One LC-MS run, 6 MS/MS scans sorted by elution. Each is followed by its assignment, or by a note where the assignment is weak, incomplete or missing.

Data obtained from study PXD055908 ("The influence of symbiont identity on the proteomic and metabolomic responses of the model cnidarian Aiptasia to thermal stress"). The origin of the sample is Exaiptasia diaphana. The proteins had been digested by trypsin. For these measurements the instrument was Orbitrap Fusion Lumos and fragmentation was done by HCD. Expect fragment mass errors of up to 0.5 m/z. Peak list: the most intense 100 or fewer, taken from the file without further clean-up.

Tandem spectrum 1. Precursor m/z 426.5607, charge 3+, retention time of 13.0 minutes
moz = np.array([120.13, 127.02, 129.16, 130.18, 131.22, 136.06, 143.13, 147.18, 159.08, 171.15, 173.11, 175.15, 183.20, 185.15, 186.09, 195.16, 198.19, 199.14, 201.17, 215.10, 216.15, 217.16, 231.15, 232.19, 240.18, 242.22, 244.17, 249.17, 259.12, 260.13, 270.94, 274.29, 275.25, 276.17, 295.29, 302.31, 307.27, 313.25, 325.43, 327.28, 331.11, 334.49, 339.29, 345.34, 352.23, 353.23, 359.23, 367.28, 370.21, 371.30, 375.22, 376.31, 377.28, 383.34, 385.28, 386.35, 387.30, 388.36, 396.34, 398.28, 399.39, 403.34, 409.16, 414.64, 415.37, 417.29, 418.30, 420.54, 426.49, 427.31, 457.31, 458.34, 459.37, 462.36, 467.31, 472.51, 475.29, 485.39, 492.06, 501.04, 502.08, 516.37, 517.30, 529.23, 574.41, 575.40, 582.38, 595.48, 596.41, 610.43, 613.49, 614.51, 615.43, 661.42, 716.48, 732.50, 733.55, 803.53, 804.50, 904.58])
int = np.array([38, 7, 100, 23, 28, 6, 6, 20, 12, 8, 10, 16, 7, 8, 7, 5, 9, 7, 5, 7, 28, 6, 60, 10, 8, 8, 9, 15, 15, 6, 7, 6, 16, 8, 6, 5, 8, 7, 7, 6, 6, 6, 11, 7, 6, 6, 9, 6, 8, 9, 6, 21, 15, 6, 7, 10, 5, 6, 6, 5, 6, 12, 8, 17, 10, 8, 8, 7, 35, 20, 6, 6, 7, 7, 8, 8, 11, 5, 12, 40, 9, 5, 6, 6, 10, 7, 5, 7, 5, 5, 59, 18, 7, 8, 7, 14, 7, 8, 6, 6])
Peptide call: unassigned

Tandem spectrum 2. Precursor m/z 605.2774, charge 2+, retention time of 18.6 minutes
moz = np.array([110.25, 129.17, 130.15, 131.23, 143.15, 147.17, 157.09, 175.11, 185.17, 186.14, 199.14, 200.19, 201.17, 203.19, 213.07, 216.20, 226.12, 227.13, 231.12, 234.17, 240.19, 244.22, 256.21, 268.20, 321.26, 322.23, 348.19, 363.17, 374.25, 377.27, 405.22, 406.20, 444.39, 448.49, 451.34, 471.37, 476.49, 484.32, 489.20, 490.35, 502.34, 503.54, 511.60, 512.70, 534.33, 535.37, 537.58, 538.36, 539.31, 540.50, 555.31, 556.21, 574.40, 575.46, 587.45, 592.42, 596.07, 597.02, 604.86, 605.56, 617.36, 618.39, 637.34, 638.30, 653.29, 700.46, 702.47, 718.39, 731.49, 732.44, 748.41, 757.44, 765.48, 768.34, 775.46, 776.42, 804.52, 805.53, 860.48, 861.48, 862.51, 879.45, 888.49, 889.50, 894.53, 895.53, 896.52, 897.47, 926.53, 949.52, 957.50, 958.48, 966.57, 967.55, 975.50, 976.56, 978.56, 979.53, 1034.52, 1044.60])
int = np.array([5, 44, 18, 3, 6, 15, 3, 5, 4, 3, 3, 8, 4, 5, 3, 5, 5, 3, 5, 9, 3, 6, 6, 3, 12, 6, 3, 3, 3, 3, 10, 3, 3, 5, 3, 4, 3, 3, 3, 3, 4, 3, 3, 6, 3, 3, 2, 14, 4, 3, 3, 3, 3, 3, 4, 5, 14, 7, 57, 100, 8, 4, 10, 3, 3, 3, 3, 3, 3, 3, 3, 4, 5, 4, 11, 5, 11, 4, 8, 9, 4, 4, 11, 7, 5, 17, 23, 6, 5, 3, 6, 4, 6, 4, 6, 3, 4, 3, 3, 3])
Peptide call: ENSNQVSEFR (very high, 99%)
Cleavages seen: 8 of 9
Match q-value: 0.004
Assignments: 157.09 y1-H2O, 175.11 y1, 216.20 a2, 226.12 b2-H2O, 244.22 b2, 451.34 y3, 538.36 y4, 539.31 y4 13C, 555.31 b5-H2O, 556.21 b5-NH3, 596.07 precursor-H2O²⁺, 637.34 y5, 638.30 y5 13C, 748.41 y6-NH3, 765.48 y6, 861.48 y7-H2O, 879.45 y7, 888.49 b8, 889.50 b8 13C, 949.52 y8-NH3, 966.57 y8, 967.55 y8 13C

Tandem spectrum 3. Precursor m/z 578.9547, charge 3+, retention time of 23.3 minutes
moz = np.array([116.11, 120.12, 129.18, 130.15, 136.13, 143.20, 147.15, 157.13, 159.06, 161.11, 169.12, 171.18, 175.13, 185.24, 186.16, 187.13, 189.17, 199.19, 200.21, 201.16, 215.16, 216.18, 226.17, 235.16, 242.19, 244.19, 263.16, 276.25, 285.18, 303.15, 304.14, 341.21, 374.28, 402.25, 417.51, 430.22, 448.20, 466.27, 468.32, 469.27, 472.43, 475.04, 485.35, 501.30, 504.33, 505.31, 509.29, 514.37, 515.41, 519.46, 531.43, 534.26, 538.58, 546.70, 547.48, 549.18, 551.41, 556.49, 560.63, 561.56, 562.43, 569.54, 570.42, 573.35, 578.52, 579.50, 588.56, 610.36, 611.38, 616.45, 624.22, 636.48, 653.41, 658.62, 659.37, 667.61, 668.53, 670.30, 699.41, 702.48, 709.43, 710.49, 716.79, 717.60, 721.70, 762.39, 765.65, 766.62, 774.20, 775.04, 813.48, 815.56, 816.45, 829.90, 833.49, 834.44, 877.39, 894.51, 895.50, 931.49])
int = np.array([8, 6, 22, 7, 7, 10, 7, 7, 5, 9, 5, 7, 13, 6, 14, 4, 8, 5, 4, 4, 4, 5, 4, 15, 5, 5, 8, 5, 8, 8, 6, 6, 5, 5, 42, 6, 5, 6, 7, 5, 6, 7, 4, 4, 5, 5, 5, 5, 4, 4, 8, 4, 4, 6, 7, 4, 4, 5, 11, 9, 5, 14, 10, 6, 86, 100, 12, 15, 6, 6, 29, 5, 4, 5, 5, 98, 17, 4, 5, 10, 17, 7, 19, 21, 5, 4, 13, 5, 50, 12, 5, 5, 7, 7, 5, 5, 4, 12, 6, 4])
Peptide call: STNVSANIDYGQPGRR (very high, 99%)
Cleavages seen: 10 of 15
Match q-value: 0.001
Assignments: 136.13 imm(Y), 161.11 a2, 175.13 y1, 189.17 b2, 303.15 b3, 402.25 b4, 417.51 y7²⁺, 485.35 y4, 531.43 y9²⁺, 588.56 y10²⁺, 624.22 y11²⁺, 667.61 y12²⁺, 670.30 y6, 716.79 y13²⁺, 774.20 y14²⁺, 833.49 y7

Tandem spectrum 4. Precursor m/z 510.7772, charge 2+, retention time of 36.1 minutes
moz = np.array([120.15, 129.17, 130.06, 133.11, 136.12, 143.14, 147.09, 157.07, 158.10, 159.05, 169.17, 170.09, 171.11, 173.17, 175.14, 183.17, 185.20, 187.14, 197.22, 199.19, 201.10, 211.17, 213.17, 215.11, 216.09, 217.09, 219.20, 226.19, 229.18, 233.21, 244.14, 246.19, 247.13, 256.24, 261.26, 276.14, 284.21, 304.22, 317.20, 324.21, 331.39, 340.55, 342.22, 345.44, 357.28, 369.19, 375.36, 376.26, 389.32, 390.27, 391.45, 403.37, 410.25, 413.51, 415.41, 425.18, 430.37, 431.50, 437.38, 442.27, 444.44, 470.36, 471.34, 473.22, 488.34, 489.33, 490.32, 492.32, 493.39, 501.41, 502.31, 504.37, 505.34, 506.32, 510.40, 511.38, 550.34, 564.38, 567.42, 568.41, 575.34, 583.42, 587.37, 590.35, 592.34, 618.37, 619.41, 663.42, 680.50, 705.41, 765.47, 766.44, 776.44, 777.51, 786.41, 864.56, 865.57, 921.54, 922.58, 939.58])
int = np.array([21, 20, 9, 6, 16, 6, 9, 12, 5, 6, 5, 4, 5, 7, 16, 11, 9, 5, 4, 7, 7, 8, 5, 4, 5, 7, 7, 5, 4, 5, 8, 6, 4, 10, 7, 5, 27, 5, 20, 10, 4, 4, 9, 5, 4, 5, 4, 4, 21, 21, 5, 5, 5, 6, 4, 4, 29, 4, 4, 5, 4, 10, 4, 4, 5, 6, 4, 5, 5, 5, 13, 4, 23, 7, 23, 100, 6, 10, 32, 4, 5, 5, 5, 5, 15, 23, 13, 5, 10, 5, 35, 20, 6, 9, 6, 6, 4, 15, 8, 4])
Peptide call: VGVFLDAGSR (very high, 98%)
Cleavages seen: 7 of 9
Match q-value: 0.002
Assignments: 120.15 imm(F), 129.17 a2, 157.07 b2, 175.14 y1, 244.14 y2-H2O or y5-H2O²⁺, 256.24 b3, 390.27 y4, 391.45 y4 13C, 403.37 b4, 505.34 y5, 506.32 y5 13C, 618.37 y6, 765.47 y7, 766.44 y7 13C, 864.56 y8, 865.57 y8 13C, 921.54 y9, 922.58 y9 13C

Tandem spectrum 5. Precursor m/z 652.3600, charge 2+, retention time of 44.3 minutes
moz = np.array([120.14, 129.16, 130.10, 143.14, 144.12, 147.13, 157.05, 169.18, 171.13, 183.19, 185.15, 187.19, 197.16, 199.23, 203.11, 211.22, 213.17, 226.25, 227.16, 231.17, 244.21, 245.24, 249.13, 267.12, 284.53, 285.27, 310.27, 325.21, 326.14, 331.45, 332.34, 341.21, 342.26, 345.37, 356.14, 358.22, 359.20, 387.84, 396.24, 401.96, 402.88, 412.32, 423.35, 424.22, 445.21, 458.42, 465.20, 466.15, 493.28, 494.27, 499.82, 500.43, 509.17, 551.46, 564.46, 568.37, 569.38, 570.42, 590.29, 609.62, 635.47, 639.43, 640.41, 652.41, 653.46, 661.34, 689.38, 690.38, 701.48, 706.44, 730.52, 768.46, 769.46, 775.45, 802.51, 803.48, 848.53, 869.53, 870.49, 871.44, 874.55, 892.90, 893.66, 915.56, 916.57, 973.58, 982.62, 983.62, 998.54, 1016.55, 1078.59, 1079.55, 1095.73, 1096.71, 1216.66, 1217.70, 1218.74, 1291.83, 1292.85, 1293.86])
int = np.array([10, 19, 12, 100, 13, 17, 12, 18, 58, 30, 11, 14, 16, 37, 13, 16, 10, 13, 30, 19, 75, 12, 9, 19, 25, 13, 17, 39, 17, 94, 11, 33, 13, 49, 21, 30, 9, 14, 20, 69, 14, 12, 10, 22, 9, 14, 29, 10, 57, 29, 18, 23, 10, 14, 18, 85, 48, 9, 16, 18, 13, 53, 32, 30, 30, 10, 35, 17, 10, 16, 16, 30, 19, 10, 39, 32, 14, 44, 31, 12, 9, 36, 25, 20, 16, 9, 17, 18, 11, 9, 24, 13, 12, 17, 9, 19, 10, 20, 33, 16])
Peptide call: no confident match

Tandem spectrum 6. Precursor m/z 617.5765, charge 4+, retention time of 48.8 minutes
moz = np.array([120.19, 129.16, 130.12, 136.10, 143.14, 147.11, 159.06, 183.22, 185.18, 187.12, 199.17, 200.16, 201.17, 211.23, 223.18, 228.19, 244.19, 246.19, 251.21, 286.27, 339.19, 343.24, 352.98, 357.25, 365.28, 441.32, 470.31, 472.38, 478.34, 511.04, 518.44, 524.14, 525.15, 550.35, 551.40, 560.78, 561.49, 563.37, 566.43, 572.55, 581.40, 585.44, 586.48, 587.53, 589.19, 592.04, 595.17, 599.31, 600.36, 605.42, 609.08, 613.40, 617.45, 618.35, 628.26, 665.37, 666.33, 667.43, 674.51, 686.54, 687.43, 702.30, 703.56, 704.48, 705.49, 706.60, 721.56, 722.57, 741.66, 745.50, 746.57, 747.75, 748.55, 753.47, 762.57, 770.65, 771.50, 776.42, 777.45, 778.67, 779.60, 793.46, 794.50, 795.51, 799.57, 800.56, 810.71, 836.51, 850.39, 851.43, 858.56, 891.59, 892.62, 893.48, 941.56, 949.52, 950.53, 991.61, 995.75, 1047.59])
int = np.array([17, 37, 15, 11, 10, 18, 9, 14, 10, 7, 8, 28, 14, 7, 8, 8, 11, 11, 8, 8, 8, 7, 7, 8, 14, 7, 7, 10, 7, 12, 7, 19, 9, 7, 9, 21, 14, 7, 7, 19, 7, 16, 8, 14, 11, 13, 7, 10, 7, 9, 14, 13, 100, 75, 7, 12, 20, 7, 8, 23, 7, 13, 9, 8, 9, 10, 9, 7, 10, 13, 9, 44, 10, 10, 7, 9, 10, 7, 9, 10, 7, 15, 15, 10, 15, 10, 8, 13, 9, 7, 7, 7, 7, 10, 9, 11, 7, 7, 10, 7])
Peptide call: NIHIC[+57.0215]DGTKEENEKLVDLLVK (very high, 99%)
Cleavages seen: 10 of 20
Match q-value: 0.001
Assignments: 129.16 y1-H2O, 147.11 y1, 183.22 b3²⁺, 200.16 a2, 211.23 b2-NH3, 228.19 b2, 246.19 y2, 365.28 b3, 472.38 y4, 478.34 b4, 572.55 y15³⁺, 587.53 y5, 613.40 precursor-H2O⁴⁺, 666.33 b17³⁺, 686.54 y6, 687.43 y6 13C, 747.75 y19³⁺, 753.47 b6, 799.57 y7, 891.59 b15²⁺, 893.48 b8-H2O, 995.75 y17²⁺